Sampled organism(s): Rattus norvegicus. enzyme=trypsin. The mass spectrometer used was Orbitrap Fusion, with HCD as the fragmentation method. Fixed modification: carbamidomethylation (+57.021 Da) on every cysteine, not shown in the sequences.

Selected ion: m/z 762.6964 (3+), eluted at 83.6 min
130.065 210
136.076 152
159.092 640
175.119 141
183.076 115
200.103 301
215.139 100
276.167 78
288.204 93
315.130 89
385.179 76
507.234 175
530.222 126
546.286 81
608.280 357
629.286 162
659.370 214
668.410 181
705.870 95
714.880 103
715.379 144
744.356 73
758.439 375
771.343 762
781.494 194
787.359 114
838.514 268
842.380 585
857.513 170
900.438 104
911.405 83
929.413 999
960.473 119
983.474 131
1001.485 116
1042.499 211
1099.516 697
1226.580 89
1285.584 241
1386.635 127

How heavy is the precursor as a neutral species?
It is 2285.067 Da, since (m/z − 1.00728) × 3 gives that value.

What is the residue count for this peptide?
It contains 22 residues.

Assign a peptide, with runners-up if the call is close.
AQDSGAVSALTWGLSAYTCATR
ID confidence: 0.99

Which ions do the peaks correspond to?
ion	m/z
y8	929.413
y6	771.343
y10	1099.516
imm(W)	159.092
y7	842.380
y5	608.280
b2	200.103
y11	1285.584
y9	1042.499
y4	507.234
b7	629.286
imm(Y)	136.076
y1	175.119
b11-H2O	983.474
y12	1386.635
b6	530.222
b11	1001.485
b2-NH3	183.076
b9	787.359
b10	900.438
internal-LT	215.139
b3	315.130
b13-H2O	1226.580
y8-H2O	911.405
y2	276.167
Apparently also in the isolation window: RLGELVLGPYDNTVVLEELR, charge 3, m/z 762.42; its peaks: y2 288.204, y4 546.286, y5 659.370, b6 668.410, y6 758.439, b7 781.494, b8 838.514, y7 857.513